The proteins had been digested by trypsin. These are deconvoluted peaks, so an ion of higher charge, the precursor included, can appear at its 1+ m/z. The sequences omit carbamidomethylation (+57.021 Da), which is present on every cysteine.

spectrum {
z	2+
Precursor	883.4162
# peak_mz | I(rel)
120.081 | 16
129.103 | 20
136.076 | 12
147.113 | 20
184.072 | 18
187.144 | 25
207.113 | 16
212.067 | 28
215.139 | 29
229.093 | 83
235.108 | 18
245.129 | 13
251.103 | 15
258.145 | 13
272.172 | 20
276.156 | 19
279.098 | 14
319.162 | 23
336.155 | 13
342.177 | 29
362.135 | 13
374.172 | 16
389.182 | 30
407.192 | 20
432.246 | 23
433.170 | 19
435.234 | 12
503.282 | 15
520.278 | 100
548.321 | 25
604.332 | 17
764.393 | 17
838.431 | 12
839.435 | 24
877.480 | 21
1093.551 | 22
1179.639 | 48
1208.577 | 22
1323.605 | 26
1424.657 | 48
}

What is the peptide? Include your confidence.
NNLTDDTDLTDIYRP
Conf.: confident, 99%

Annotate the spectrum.
y2 272.172, y3 435.234, y4 548.321, y6 764.393, y7 877.480, y9 1093.551, y10 1208.577, y11 1323.605, y12 1424.657, b2 229.093, b3 342.177, b2-NH3 212.067, immonium Y 136.076

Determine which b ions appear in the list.
b2 and b3.

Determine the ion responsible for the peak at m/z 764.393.
For m/z 764.393, the assignment is y6: the last 6 residues (TDIYRP), charge 1+.

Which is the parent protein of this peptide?
SFRICE_013553 (SFRICE_013553, A0A2H1WFE3, Spodoptera frugiperda), residues 242 to 256 (shared; other genes: 1).

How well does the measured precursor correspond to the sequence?
m/z (calc) = 883.4156; error = +0.7 ppm.